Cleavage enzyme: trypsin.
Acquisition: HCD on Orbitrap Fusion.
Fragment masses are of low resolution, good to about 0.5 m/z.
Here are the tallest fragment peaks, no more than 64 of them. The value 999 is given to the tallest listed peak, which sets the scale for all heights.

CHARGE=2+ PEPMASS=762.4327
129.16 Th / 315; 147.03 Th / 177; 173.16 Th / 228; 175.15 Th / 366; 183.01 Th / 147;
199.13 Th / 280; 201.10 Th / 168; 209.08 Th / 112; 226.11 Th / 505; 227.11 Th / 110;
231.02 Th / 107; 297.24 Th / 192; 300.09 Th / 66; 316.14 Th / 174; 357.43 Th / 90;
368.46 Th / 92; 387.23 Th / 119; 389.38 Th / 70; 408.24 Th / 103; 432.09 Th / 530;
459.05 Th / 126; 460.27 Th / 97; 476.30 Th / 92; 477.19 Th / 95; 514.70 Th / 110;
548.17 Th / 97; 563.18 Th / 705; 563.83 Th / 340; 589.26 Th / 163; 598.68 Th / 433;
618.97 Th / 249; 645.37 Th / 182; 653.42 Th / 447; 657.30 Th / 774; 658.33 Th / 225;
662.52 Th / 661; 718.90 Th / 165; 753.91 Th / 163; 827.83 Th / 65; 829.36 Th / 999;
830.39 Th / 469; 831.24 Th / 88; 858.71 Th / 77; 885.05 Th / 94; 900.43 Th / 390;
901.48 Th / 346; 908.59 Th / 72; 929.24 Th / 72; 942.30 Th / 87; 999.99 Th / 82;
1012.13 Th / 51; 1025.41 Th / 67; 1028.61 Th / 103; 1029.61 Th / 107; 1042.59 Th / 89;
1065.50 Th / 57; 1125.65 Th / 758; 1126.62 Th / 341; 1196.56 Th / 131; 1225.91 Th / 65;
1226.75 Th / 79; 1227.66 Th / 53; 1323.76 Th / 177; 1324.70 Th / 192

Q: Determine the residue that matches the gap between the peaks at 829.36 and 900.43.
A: Delta = 71.07; match: alanine (A) (residue mass 71.04).

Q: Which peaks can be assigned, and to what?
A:
  175.15 y1 +R
  645.37 y5
  829.36 y7 +PS
  900.43 y8 +A
  1028.61 y9 +K
  1125.65 y10 +P
  563.18 y10++
  1226.75 y11 +T
  1323.76 y12 +P
  662.52 y12++
  718.90 y13++ +L
  201.10 b2 +SL
  183.01 b2-H2O
  173.16 a2
  830.39 y7 isotope
  1126.62 y10 isotope
  1227.66 y11 isotope

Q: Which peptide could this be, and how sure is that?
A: SLPTPKAPSPPLYR
Confidence: 99%